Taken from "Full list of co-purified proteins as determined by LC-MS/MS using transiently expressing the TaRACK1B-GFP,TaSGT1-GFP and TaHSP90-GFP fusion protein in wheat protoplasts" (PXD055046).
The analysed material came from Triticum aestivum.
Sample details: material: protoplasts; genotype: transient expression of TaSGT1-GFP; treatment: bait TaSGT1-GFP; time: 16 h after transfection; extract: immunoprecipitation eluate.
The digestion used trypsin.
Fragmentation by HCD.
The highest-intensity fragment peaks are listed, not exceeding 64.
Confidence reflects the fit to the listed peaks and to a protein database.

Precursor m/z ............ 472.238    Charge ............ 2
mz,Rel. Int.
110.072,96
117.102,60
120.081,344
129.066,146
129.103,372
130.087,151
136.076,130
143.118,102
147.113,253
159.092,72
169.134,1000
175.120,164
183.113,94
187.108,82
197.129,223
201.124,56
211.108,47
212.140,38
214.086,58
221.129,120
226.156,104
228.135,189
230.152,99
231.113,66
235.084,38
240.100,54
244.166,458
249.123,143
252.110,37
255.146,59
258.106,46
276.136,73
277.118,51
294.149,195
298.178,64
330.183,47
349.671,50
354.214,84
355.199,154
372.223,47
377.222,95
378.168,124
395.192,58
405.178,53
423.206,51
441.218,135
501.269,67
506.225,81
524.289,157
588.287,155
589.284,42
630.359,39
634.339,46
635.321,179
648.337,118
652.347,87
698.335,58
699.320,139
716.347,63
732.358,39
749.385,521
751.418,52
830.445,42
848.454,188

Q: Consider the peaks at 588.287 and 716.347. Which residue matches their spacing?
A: With a residue mass of 128.059, glutamine (Q) matches the gap of 128.060.

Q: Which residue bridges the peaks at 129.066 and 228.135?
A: Observed 99.069, residue mass 99.068, matched to valine (V).

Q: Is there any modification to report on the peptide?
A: Affirmative: oxidation on M7.

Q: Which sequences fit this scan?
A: {"GAVQFFM(ox)K": 0.99}

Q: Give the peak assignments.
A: 120.081 (imm(F)); 129.066 (b2); 129.103 (y1-H2O); 130.087 (y1-NH3); 147.113 (y1); 228.135 (b3); 230.152 (y2-CH4SO); 276.136 (y2-H2O); 294.149 (y2); 377.222 (y3-CH4SO); 423.206 (y3-H2O); 441.218 (y3); 524.289 (y4-CH4SO); 588.287 (y4); 652.347 (y5-CH4SO); 699.320 (y5-NH3); 716.347 (y5); 751.418 (y6-CH4SO)

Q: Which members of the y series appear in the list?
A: y1, y2, y3, y4 and y5.

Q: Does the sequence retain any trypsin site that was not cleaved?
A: No.

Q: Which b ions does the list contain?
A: b2 and b3.

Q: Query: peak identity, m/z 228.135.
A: It is b3 at m/z 228.135: the first 3 residues (GAV), charge 1+.